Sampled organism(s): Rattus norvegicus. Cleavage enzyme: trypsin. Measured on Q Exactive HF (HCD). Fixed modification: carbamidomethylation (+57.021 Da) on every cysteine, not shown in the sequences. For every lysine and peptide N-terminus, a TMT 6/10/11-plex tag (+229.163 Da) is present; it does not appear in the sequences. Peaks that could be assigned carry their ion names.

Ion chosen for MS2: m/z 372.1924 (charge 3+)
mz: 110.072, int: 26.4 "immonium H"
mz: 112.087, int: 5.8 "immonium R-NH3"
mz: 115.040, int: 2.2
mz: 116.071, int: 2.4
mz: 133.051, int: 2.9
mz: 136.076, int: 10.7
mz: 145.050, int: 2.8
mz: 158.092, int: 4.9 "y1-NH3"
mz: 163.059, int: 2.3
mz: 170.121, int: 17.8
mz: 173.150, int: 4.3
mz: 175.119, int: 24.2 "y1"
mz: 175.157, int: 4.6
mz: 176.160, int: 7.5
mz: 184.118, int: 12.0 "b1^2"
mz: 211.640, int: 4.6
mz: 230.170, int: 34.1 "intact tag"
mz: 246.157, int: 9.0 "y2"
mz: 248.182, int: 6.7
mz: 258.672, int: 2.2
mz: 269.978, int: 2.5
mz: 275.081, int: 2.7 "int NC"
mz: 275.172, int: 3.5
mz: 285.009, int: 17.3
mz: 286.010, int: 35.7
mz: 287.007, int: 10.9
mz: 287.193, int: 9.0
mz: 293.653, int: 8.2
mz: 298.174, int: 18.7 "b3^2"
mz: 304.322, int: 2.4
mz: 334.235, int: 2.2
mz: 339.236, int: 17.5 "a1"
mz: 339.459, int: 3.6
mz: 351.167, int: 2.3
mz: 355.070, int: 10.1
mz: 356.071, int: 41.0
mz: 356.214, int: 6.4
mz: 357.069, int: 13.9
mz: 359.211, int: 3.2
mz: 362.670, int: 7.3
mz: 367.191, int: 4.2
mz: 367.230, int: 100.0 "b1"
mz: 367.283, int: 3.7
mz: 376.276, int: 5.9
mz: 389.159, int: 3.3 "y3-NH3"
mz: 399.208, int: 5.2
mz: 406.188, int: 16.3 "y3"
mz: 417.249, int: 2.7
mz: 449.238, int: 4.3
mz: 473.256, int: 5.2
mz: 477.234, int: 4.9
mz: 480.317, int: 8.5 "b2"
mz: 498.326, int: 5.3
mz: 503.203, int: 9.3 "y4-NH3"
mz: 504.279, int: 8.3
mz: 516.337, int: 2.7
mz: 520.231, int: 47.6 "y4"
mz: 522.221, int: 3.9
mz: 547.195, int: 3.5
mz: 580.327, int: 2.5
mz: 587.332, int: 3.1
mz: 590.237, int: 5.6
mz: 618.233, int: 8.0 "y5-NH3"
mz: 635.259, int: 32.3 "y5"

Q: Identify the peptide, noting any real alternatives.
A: HIN(deam)NCAR
Confidence: confident, 99%